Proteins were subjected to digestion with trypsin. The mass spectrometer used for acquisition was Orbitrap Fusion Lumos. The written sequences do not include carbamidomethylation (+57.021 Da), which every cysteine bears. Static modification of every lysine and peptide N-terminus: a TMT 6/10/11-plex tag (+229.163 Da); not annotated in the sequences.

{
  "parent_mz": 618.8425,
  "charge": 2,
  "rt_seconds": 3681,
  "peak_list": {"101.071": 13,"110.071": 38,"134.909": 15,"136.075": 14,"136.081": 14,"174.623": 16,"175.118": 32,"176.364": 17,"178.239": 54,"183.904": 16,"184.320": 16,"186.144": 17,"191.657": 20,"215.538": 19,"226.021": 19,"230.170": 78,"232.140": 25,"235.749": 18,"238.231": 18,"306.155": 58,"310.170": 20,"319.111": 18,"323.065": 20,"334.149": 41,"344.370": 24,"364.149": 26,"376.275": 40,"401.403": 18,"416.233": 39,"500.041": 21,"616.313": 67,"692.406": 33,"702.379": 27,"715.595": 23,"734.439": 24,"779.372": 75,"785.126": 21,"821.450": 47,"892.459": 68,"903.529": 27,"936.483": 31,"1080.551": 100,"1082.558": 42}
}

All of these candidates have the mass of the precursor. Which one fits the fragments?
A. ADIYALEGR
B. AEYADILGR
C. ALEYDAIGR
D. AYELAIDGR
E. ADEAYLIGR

E, peptide ADEAYLIGR. Ion types: b and y; matched: 5 for A, 5 for B, 4 for C, 3 for D and 9 for E.

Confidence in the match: 99%
Interpreted peaks:
y1+ +R 175.118
y2+ +G 232.140
y6+ 692.406
y7+ +E 821.450
y8+ +D 936.483
b2+ +AD 416.233
b4+ +EA 616.313
b5+ +Y 779.372
b6+ +L 892.459
EAY internal 364.149
Y immonium 136.075
cleaved tag 230.170